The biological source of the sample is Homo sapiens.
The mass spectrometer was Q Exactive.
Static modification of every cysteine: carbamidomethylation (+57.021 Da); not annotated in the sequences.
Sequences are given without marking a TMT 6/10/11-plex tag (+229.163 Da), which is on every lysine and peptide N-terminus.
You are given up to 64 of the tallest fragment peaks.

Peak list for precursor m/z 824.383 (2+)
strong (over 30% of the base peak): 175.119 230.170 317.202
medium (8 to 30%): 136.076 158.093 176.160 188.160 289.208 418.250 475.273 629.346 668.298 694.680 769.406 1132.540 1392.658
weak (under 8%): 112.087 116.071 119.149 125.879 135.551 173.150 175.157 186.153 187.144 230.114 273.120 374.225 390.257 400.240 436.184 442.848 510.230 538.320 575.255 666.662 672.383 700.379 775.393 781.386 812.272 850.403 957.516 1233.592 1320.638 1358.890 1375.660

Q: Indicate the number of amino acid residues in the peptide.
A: Residue count: 14.

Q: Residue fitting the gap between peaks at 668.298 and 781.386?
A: The gap equals 113.088 and corresponds to leucine or isoleucine (L/I), which has a residue mass of 113.084.

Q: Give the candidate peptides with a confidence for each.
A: STGPGAS(ph)LGTGYDR - 99%

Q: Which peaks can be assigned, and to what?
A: 175.119 is y1 +R | 510.230 is y4 +GYD | 668.298 is y6 +GT | 781.386 is y7 +L | 317.202 is b1 +S | 418.250 is b2 +T | 475.273 is b3 +G | 629.346 is b5 +PG | 700.379 is b6 +A | 158.093 is y1-17 | 273.120 is y2-17 | 436.184 is y3-17 | 850.403 is y8-98 | 1132.540 is y12-98 | 1233.592 is y13-98 | 400.240 is b2-18 | 769.406 is b7-98 | 1375.660 is b13-98 | 289.208 is a1 | 390.257 is a2 | 672.383 is a6 | 775.393 is prec-98(2+) | 112.087 is imm. R-17 | 136.076 is imm. Y | 230.170 is intact tag

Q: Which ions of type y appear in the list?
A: y1, y4, y6 and y7.